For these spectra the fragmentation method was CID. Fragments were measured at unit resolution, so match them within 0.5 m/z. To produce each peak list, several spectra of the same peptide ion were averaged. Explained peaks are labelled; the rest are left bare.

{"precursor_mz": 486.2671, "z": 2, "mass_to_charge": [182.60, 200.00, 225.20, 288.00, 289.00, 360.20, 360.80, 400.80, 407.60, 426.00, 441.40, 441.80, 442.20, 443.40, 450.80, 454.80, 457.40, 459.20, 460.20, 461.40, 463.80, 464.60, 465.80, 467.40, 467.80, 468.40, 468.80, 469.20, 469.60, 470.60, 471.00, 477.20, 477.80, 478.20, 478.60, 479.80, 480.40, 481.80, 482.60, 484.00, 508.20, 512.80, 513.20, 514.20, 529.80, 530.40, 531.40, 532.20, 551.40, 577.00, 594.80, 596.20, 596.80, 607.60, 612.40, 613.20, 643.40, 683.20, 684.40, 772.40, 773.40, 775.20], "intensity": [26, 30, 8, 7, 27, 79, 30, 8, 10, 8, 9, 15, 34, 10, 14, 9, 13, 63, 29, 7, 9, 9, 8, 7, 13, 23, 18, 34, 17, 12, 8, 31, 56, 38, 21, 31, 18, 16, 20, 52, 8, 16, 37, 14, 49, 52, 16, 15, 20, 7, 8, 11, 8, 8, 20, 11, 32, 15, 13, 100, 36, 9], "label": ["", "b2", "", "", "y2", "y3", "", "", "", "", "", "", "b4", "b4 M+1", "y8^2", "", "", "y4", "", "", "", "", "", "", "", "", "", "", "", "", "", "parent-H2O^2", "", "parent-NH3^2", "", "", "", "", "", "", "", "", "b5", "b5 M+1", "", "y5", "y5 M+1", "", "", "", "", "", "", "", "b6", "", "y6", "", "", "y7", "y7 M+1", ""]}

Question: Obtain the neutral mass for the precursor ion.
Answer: 970.520 Da, calculated as (m/z − 1.00728) × 2.

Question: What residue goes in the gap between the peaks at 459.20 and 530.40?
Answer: Observed 71.20, residue mass 71.04, matched to alanine (A).

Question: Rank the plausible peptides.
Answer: AQELAVANR - almost certain

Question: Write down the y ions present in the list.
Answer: y2, y3, y4, y5, y6, y7 and y8.